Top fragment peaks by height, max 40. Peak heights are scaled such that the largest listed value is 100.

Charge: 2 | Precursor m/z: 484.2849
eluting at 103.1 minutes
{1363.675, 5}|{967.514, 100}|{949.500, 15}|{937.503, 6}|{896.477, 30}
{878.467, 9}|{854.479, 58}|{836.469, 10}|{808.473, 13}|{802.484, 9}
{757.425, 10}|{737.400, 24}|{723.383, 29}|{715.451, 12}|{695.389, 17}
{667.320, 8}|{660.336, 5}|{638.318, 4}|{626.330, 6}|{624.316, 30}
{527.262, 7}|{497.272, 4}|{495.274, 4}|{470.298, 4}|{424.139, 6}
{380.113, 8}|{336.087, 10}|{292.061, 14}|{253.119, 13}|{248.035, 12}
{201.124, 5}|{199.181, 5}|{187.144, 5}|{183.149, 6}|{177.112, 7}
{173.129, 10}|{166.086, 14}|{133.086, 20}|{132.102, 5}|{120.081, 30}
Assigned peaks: 120.081 = immonium F, 132.102 = y1, 183.149 = a2, 495.274 = int(PFLH), 497.272 = y4, 527.262 = int(FLHE), 624.316 = int(PFLHE), 723.383 = int(PFLHEV), 737.400 = b6, 757.425 = y6, 808.473 = a7, 836.469 = b7, 854.479 = y7
Call: LPFLHEVL
Match confidence: very strong, 99%
Modified residues: none
Chemical formula: C48H74N10O11
Monoisotopic mass: 966.5539 Da
Bonds covered: 5 of 7
Measured neutral mass: 966.555 Da

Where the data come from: Organism: Homo sapiens. Conditions of this sample: material: primary tumor tissue (colon); clinical group: colorectal adenocarcinoma; extract: HLA class I peptides (W6/32 immunoprecipitation). Keep in mind that nobody digested this sample with a protease before measuring it. The peptides were measured on Orbitrap Ascend.